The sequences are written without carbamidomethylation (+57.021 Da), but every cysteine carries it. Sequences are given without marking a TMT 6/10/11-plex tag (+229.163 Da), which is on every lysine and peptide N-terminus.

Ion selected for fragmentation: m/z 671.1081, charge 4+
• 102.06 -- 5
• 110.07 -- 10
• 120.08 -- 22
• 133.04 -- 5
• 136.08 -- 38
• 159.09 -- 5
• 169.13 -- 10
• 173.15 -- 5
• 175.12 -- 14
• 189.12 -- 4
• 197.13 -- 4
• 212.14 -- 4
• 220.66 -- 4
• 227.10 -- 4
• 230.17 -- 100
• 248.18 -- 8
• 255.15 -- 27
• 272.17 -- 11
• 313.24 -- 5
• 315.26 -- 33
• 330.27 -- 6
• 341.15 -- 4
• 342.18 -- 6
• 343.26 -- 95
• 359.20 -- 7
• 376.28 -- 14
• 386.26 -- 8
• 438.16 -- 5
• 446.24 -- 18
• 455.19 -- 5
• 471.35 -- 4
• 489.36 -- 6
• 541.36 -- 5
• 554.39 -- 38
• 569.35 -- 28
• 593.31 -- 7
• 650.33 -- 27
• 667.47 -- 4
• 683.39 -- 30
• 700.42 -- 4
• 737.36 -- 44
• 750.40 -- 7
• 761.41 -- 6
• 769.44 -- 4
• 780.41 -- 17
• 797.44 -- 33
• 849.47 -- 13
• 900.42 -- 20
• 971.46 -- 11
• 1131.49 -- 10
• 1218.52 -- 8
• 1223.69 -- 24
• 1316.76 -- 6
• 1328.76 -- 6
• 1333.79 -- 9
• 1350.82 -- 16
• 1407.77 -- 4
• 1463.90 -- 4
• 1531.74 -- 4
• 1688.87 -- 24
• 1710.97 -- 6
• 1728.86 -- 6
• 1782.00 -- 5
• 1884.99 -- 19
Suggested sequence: IPENNPVKLSCAYSGFSSPR, 99%
Mods: only the fixed ones | Molecular formula: C113[13C]8H191N29[15N]2O35S | Calculated monoisotopic mass: 2680.4049 Da | Error: -0.6 ppm | Protein match: Junctional adhesion molecule A (F11R, Q9Y624) | Protein's organism: Homo sapiens | Neutral mass: 2680.403 Da
Assigned peaks:
m/z 175.12: y_1
m/z 272.17: y_2
m/z 359.20: y_3
m/z 446.24: y_4
m/z 593.31: y_5
m/z 650.33: y_6
m/z 737.36: y_7
m/z 900.42: y_8
m/z 971.46: y_9
m/z 1131.49: y_10
m/z 1218.52: y_11
m/z 1688.87: y_13
m/z 1884.99: y_15
m/z 343.26: b_1
m/z 569.35: b_3
m/z 683.39: b_4
m/z 797.44: b_5
m/z 1350.82: b_8
m/z 1463.90: b_9
m/z 1710.97: b_11
m/z 1782.00: b_12
m/z 255.15: y_2-NH3
m/z 342.18: y_3-NH3
m/z 780.41: b_5-NH3
m/z 1333.79: b_8-NH3
m/z 315.26: a_1
m/z 541.36: a_3
m/z 769.44: a_5
m/z 169.13: internal-PV-CO
m/z 197.13: internal-PV
m/z 227.10: internal-PE
m/z 341.15: internal-PEN
m/z 455.19: internal-PENN
m/z 471.35: internal-KL
m/z 554.39: internal-PVK
m/z 667.47: internal-PVKL
m/z 102.06: immonium E
m/z 120.08: immonium F
m/z 133.04: immonium C(cam)
m/z 136.08: immonium Y
m/z 230.17: tag ion

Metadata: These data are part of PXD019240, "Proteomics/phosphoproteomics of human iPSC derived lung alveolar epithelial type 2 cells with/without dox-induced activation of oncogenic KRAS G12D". The sample was prepared from Homo sapiens. Sample conditions: strain: iPSC line with NKX2-1 GFP and SFTPC tdTomato reporters; material: iPSC-derived alveolar epithelial type 2 cells; genotype: doxycycline-inducible KRAS G12D in AAVS1; extract: whole proteome; tmt mix: doxycycline vs vehicle. Proteolytic enzyme: trypsin. Source instrument: Q Exactive HF-X. Charge deconvolution was applied to those fragments whose charge was readable.